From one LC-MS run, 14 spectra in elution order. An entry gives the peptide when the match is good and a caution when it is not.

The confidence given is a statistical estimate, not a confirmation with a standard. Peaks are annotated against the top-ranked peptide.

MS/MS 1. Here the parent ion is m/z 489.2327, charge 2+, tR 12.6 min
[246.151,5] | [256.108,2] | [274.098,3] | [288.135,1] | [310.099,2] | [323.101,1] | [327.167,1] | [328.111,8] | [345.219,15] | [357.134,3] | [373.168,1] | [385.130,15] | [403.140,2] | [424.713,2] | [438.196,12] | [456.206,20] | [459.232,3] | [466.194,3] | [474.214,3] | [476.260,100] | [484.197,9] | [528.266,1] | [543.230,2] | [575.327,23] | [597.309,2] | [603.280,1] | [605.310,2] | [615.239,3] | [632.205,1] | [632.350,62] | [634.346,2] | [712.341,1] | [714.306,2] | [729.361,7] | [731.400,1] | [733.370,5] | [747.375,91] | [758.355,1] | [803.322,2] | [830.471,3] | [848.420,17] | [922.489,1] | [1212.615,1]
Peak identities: {"246.15": "y2 +AR", "345.22": "y3 +V", "476.26": "y4 +M", "575.33": "y5 +V", "632.35": "y6 +G", "747.38": "y7 +D", "848.42": "y8 +T", "424.71": "y8^2", "403.14": "b4", "459.23": "y4-NH3", "729.36": "y7-H2O", "328.11": "b3-H2O", "385.13": "b4-H2O", "484.20": "b5-H2O", "615.24": "b6-H2O", "714.31": "b7-H2O", "274.10": "internal-TDG", "288.14": "internal-GVM", "373.17": "internal-TDGV"}
Top hit: ETDGVMVAR
Match probability: 0.99

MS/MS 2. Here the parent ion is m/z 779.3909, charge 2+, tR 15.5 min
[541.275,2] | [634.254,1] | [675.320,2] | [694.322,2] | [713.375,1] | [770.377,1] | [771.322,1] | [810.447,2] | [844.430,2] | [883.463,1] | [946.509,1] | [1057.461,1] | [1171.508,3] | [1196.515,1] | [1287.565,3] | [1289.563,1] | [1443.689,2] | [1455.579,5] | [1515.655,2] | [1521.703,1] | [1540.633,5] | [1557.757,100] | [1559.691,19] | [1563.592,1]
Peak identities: {"675.32": "y6", "541.28": "y10^2", "713.38": "b6", "770.38": "b7 +G", "883.46": "b8 +I"}
Top hit: IYEAHVGISSPEQK
Match probability: 0.90

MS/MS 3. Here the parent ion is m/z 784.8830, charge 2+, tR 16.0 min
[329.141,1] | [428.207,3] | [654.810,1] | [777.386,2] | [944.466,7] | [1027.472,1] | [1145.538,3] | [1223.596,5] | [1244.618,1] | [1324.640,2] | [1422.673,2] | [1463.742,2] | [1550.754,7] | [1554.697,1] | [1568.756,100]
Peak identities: {"1027.47": "y9", "1223.60": "y11 +PV", "1324.64": "y12 +T", "654.81": "b12^2", "1568.76": "prec"}
Top hit: FPTPVSHNEDLANK
Match probability: 0.90

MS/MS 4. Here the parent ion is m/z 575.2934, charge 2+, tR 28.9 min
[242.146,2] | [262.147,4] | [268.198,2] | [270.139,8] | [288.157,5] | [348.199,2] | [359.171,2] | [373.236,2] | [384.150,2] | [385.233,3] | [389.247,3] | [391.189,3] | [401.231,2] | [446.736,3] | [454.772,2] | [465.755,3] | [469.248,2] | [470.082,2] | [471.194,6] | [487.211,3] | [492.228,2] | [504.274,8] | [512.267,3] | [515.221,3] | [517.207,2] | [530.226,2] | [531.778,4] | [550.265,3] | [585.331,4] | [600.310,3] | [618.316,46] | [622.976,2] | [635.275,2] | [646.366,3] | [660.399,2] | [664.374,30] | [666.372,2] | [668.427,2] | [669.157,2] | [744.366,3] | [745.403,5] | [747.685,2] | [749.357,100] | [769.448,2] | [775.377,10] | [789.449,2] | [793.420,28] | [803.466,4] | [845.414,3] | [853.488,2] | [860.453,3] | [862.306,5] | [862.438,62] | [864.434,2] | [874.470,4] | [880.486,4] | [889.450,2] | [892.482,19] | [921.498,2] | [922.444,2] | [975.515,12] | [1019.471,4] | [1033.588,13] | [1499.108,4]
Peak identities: {"262.15": "y2 +SR", "391.19": "y3 +E", "504.27": "y4 +L", "618.32": "y5 +N", "749.36": "y6 +M", "862.44": "y7 +L", "975.52": "y8 +L", "531.78": "y9^2 +S", "288.16": "b3 +SSL", "401.23": "b4 +L", "600.31": "y5-H2O", "845.41": "y7-NH3", "270.14": "b3-H2O", "359.17": "internal-LMN"}
Top hit: SSLLMNLESR
Match probability: 0.99

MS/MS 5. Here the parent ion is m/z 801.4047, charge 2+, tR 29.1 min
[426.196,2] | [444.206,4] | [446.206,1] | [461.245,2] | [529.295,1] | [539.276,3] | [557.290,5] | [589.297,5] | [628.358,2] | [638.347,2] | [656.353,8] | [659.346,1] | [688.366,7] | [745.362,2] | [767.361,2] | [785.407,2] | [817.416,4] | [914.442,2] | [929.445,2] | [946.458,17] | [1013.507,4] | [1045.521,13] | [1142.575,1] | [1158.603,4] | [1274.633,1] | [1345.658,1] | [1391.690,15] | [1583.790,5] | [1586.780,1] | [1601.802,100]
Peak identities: {"461.25": "y5", "589.30": "y6 +Q", "688.37": "y7 +V", "817.42": "y8 +E", "946.46": "y9 +E", "1045.52": "y10 +V", "1158.60": "y11 +L", "444.21": "b5", "557.29": "b6 +L", "656.35": "b7 +V", "785.41": "b8 +E", "914.44": "b9 +E", "1013.51": "b10 +V", "426.20": "b5-H2O", "539.28": "b6-H2O", "638.35": "b7-H2O", "529.30": "a6", "628.36": "a7", "1601.80": "prec"}
Top hit: LGSADLVEEVQASGAR
Match probability: 0.90

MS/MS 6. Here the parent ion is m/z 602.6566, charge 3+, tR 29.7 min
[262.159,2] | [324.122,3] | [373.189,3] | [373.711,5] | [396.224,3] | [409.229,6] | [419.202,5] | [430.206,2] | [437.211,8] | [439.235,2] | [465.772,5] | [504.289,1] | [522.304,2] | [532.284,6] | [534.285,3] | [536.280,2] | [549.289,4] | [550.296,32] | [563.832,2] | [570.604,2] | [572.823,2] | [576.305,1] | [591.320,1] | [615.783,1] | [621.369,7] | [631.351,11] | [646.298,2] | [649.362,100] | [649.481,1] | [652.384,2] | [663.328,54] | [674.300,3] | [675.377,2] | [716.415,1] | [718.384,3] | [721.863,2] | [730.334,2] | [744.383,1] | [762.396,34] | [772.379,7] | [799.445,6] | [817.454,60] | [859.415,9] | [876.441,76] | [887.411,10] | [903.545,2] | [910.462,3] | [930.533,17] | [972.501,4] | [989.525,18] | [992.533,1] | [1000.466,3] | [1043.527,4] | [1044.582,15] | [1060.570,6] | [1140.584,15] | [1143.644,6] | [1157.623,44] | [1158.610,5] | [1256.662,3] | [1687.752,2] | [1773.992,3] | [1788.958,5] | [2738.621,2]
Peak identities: {"549.29": "y5", "663.33": "y6 +N", "762.40": "y7 +V", "876.44": "y8 +N", "989.53": "y9 +I", "1060.57": "y10 +A", "1157.62": "y11 +P", "1256.66": "y12 +V", "437.21": "b4", "550.30": "b5 +L", "649.36": "b6 +V", "373.71": "b7^2 +P", "817.45": "b8 +A", "409.23": "b8^2", "930.53": "b9 +I", "465.77": "b9^2", "1044.58": "b10 +N", "1143.64": "b11 +V", "646.30": "y6-NH3", "744.38": "y7-H2O", "373.19": "y7-NH3^2", "859.42": "y8-NH3", "430.21": "y8-NH3^2", "972.50": "y9-NH3", "1043.53": "y10-NH3", "1140.58": "y11-NH3", "419.20": "b4-H2O", "532.28": "b5-H2O", "631.35": "b6-H2O", "799.45": "b8-H2O", "721.86": "b14-NH3^2", "522.30": "a5", "621.37": "a6", "396.22": "internal-PAIN"}
Top hit: EHGLLVPAINVNDSVTK
Match probability: 0.98

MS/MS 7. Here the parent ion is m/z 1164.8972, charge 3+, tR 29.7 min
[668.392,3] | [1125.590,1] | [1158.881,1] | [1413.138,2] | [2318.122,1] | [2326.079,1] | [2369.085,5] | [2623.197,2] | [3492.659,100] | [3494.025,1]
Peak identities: {"1413.14": "y33^2", "668.39": "b6", "1125.59": "b13", "1158.88": "prec-H2O^3", "3492.66": "prec"}
Top hit: DLLLNVGSGGGAAPAAGGAAAGGAADAAAPAEEEKEEEK
Match probability: 0.60

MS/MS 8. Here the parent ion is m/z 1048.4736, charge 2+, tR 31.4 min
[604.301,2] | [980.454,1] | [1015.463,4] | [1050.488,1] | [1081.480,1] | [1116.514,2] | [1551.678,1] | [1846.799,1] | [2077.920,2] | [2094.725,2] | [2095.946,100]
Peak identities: {"1015.46": "y8", "1116.51": "y9 +T", "604.30": "b5", "980.45": "b8 +NDF", "1081.48": "b9 +T", "2095.95": "prec"}
Top hit: TFNIQNDFTPEEEDQIR
Match probability: 0.60

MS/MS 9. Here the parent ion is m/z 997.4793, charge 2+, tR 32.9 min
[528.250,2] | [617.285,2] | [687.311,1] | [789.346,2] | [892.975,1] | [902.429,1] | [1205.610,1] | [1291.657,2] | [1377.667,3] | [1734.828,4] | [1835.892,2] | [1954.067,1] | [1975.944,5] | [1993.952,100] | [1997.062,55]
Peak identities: {"789.35": "y7", "902.43": "y8 +I", "1377.67": "y12", "1734.83": "y16", "1835.89": "y17 +T", "617.29": "b7", "1205.61": "b12", "1993.95": "prec"}
Top hit: GTTGTQASFLQIFDGDHAK
Match probability: 0.90

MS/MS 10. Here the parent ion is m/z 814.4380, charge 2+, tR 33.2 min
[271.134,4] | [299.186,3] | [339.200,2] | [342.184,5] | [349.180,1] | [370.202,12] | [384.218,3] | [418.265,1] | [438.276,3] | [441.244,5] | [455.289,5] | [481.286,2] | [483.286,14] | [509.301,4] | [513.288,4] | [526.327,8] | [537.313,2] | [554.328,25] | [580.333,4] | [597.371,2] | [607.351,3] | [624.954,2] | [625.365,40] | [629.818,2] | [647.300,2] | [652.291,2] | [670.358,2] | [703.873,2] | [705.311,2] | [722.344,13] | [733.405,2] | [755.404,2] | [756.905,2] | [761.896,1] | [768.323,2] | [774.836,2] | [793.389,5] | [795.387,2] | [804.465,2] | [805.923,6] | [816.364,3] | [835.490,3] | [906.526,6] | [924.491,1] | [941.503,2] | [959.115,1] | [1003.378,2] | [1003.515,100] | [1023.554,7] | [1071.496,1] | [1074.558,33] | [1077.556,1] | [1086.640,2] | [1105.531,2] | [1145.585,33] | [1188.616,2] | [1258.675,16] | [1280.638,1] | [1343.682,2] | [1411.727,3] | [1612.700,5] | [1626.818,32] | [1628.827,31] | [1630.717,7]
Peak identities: {"349.18": "y3 +SSR", "722.34": "y6 +PFE", "793.39": "y7 +A", "1003.52": "y9 +PI", "1074.56": "y10 +A", "1145.59": "y11 +A", "1258.68": "y12 +I", "271.13": "b4", "370.20": "b5 +V", "483.29": "b6 +I", "554.33": "b7 +A", "625.37": "b8 +A", "835.49": "b10 +PI", "906.53": "b11 +A", "705.31": "y6-NH3", "670.36": "y13-H2O^2", "1411.73": "y14-NH3", "607.35": "b8-H2O", "597.37": "a8", "805.92": "prec-NH3^2"}
Top hit: AGAAVIAAPIAPFESSR
Match probability: 0.90

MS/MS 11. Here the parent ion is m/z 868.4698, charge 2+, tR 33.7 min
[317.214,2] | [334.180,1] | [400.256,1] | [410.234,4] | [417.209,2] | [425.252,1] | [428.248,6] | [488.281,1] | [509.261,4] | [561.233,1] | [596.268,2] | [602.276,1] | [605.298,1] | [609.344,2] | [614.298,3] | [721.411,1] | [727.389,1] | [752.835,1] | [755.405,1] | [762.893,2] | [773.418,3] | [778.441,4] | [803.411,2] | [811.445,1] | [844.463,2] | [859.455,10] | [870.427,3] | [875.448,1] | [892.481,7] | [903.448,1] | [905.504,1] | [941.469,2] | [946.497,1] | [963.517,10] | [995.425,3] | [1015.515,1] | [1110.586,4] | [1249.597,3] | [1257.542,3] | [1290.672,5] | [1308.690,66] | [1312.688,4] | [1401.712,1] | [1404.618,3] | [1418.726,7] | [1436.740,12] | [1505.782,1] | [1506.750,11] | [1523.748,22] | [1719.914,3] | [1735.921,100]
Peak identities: {"509.26": "y5", "721.41": "y7 +LV", "778.44": "y8 +G", "892.48": "y9 +N", "963.52": "y10 +A", "1110.59": "y11 +F", "1308.69": "y13 +PT", "1436.74": "y14 +Q", "428.25": "b4", "773.42": "b7 +PTF", "844.46": "b8 +A", "1015.52": "b10 +NG", "875.45": "y9-NH3", "946.50": "y10-NH3", "1290.67": "y13-H2O", "1418.73": "y14-H2O", "1505.78": "y15-H2O", "1506.75": "y15-NH3", "803.41": "y16-NH3^2", "410.23": "b4-H2O", "755.41": "b7-H2O", "941.47": "b9-NH3", "400.26": "a4", "859.46": "prec-H2O^2", "1735.92": "prec", "417.21": "internal-PTFA"}
Top hit: LVSQPTFANGLVGGFTK
Match probability: 0.90

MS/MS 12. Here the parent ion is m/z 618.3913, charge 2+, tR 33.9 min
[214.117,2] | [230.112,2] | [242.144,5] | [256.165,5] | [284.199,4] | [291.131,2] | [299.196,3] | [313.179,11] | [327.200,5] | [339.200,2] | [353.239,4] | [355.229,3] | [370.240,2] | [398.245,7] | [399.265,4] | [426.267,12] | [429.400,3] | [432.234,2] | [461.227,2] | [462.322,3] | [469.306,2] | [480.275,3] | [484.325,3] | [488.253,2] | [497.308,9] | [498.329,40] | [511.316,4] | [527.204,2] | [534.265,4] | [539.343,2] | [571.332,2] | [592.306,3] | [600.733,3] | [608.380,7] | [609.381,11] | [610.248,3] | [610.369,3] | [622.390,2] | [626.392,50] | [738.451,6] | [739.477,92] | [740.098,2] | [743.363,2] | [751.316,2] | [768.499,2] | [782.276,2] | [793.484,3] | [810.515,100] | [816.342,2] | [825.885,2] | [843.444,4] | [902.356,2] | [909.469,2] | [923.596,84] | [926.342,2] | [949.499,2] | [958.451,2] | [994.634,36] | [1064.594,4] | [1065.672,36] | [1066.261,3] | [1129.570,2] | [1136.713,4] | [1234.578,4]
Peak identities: {"498.33": "y4", "626.39": "y5 +Q", "739.48": "y6 +L", "370.24": "y6^2", "810.52": "y7 +A", "923.60": "y8 +L", "994.63": "y9 +A", "1065.67": "y10 +A", "1136.71": "y11 +A", "242.14": "b3 +VAA", "313.18": "b4 +A", "426.27": "b5 +L", "497.31": "b6 +A", "738.45": "b8 +LQ", "793.48": "y7-NH3", "609.38": "prec-H2O^2", "214.12": "internal-AAA", "256.17": "internal-AAL", "327.20": "internal-AAAL", "339.20": "internal-LQP"}
Top hit: VAAALALQPLIR
Match probability: 0.99

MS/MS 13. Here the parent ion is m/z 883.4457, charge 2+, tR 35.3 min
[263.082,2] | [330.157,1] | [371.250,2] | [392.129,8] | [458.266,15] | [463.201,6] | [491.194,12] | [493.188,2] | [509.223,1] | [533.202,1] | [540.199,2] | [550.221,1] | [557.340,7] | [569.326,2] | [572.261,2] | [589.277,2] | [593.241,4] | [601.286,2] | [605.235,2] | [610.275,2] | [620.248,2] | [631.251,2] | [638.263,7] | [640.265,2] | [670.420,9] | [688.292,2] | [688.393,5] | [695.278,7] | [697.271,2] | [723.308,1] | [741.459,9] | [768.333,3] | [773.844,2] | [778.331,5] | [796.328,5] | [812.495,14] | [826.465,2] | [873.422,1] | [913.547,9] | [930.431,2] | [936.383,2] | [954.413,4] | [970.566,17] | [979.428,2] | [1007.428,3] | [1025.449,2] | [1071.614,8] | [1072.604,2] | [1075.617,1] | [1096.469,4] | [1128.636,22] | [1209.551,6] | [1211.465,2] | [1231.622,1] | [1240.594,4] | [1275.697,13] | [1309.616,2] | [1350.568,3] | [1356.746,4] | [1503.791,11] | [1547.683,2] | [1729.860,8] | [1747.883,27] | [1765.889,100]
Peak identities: {"458.27": "y4", "557.34": "y5 +V", "670.42": "y6 +I", "741.46": "y7 +A", "812.50": "y8 +A", "913.55": "y9 +T", "970.57": "y10 +G", "1071.61": "y11 +T", "1128.64": "y12 +G", "1275.70": "y13 +F", "1503.79": "y15 +EV", "263.08": "b2 +MM", "392.13": "b3 +E", "491.19": "b4 +V", "638.26": "b5 +F", "695.28": "b6 +G", "796.33": "b7 +T", "954.41": "b9 +GT", "1025.45": "b10 +A", "1096.47": "b11 +A", "1209.55": "b12 +I", "1356.75": "y14-H2O", "620.25": "b5-H2O", "778.33": "b7-H2O", "936.38": "b9-H2O", "1007.43": "b10-H2O", "463.20": "a4", "768.33": "a7", "1765.89": "prec"}
Top hit: MMEVFGTGTAAIVSPVR
Match probability: 0.99

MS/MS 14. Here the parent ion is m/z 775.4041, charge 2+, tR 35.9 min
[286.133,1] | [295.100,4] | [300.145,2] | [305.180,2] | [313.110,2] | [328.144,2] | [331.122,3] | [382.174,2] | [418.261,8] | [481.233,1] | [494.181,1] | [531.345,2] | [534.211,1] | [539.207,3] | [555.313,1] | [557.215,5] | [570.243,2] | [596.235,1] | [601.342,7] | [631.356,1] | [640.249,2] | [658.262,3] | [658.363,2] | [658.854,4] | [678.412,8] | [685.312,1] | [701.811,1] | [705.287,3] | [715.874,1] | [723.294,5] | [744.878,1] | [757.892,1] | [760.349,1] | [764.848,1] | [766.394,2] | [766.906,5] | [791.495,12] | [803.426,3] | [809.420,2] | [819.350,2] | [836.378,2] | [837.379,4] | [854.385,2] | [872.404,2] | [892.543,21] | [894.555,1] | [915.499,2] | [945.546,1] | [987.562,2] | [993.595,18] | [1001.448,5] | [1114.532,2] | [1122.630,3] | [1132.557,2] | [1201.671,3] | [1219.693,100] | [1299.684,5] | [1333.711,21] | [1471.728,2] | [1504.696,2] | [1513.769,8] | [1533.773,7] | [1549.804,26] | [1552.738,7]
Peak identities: {"305.18": "y3 +ASK", "418.26": "y4 +I", "531.35": "y5 +L", "678.41": "y6 +F", "791.50": "y7 +L", "892.54": "y8 +T", "993.60": "y9 +T", "1122.63": "y10 +E", "1219.69": "y11 +P", "331.12": "b3 +ESN", "557.22": "b5 +PE", "658.26": "b6 +T", "1201.67": "y11-H2O", "601.34": "y11-H2O^2", "658.36": "y12-H2O^2", "658.85": "y12-NH3^2", "313.11": "b3-H2O", "539.21": "b5-H2O", "640.25": "b6-H2O", "854.39": "b8-H2O", "1001.45": "b9-H2O", "1114.53": "b10-H2O", "766.39": "prec-H2O^2", "1549.80": "prec"}
Top hit: ESNPETTLFLIASK
Match probability: 0.99

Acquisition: Sample source (organism): Periconia digitata. The sample: strain: Y3 (CNCM I-4278); material: mycelium. Enzyme: trypsin. Acquired on timsTOF Pro.